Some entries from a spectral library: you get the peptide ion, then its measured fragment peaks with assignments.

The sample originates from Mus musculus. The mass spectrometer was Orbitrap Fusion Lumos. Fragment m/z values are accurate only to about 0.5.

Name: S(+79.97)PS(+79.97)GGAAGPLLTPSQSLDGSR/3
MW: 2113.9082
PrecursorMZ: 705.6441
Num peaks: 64
129.08 9
136.10 100
137.11 15
147.17 14
157.06 12
175.13 16 y1
183.10 9
185.12 11
197.21 12
199.09 10
211.15 9
215.22 9
217.16 10
227.12 10
284.16 9
310.27 25
312.21 10
319.16 33 y3
330.07 19
341.09 10
348.14 11
349.14 10
359.14 19
363.20 19
410.02 9
423.33 13
428.06 17
434.17 10 y4
457.08 20
462.26 11
473.90 24 y9++
478.21 12 b10++
480.31 13
492.26 9
508.14 12
519.07 12
522.24 10
524.47 9 y10++
547.26 9 y5
549.30 16
550.23 9
555.12 14
567.38 11
590.27 12 b7-H3PO4
607.32 17
608.30 13
634.31 18 y6
647.32 25 b8-H3PO4
648.13 14
677.18 10
688.36 9
745.22 18 b8
759.42 13
760.42 9
762.50 10 y7
770.35 17
849.44 25 y8
850.35 10 y8 M+1
857.42 25
858.43 13
944.35 9
946.48 65 y9
947.49 41 y9 M+1
1047.52 15 y10
How sure: 85%
Alternatives: SPS(+79.97)GGAAGPLLT(+79.97)PSQSLDGSR [10%]

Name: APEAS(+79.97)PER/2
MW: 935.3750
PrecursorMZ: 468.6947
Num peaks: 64
129.16 34
130.14 23
136.08 30
141.12 26 a2
147.09 21
153.09 12
157.06 9 y1-H2O
167.10 12
169.10 22 b2
175.12 40 y1
181.10 11
199.15 32
201.03 13
226.22 12
227.17 26
228.06 11
238.14 9
244.17 17
251.17 10
252.11 9
258.11 10
272.13 13
286.37 9
295.21 17
298.20 15 b3
312.11 10
326.36 9
339.20 13
340.19 10
341.26 14
348.27 9
353.26 12
354.25 9
356.13 10
361.46 11
362.19 15
367.16 17
369.41 14
370.63 100
371.32 50
375.06 10
376.06 12
379.90 44
384.34 39
393.18 12
401.22 36 y3
402.31 20
411.39 15
419.50 11
420.25 15
424.32 10
433.37 38 y7++
446.35 10
451.21 14
541.28 61 y5-H3PO4
542.31 22 y5-H3PO4 M+1
545.33 12
594.33 13
652.36 14
653.35 9
670.40 52 y6-H3PO4
671.36 19 y6-H3PO4 M+1
767.37 10 y7-H3PO4
768.39 9
How sure: 99%